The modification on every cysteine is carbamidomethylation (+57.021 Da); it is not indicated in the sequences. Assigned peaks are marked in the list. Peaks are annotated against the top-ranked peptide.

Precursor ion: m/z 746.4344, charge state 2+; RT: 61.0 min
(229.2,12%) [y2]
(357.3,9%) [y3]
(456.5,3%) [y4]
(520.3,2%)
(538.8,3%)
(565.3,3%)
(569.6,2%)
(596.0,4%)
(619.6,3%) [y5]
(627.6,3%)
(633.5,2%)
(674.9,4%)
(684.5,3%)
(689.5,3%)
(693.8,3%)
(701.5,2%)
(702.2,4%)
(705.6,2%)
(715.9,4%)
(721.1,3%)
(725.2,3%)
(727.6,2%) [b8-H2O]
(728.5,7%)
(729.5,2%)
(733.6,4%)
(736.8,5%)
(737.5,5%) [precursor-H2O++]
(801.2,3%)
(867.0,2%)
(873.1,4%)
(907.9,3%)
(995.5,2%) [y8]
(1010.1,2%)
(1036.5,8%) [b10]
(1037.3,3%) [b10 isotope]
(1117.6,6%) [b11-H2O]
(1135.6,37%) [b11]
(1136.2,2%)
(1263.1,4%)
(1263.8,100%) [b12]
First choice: ALLAGATFQYVKPL
Confidence in the match: 0.85
Other possibilities: none of these (prob. 0.15)
PTMs: none | Formula: C72H114N16O18 | Mass error: +3.0 ppm | Backbone bonds with an ion: 5 of 13 | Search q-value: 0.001 | Observed mass: 1490.854 Da

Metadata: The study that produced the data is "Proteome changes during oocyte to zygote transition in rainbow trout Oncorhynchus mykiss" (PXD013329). This sample is of Oncorhynchus mykiss origin. The sample: material: egg; extract: 1% SDS lysate, in-gel trypsin digest. Protein digestion was performed with trypsin. Spectra were recorded on LTQ Orbitrap Elite using CID fragmentation. Fragments were measured at unit resolution, so match them within 0.5 m/z.